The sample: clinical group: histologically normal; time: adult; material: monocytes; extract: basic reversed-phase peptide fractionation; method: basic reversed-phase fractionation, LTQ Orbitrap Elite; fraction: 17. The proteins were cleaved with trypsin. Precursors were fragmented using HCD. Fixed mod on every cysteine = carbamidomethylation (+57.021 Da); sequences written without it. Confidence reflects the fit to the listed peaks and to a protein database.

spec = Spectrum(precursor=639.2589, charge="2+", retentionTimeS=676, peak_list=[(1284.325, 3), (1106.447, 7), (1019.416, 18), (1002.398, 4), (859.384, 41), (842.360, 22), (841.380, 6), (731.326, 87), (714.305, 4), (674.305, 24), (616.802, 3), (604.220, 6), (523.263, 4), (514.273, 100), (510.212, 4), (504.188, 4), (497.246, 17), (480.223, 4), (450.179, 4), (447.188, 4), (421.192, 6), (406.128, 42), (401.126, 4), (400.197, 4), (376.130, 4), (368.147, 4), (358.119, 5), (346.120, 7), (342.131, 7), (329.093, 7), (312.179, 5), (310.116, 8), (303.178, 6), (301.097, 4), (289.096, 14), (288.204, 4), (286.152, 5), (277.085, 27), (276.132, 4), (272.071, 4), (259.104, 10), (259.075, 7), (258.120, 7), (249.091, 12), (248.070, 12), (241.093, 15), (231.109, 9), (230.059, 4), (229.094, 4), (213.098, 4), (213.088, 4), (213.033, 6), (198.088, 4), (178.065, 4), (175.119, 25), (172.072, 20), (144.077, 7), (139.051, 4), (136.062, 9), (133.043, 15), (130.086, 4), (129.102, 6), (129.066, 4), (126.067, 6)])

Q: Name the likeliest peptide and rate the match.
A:
1. [+43.0058]-GASCQGCPNQR (99%)

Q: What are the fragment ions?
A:
mz,ion
175.12,y1
303.18,y2
514.27,y4
674.31,y5
731.33,y6
859.38,y7
1019.42,y8
510.21,y8^2
1106.45,y9
172.07,b2
259.10,b3
604.22,b6
286.15,y2-NH3
400.20,y3-NH3
497.25,y4-NH3
714.31,y6-NH3
842.36,y7-NH3
241.09,b3-H2O
401.13,b4-H2O
144.08,a2
231.11,a3
230.06,internal-SC-H2O
248.07,internal-SC
289.10,internal-CQ
346.12,internal-CQG
358.12,internal-SCQ-H2O
376.13,internal-SCQ
133.04,immonium C(cam)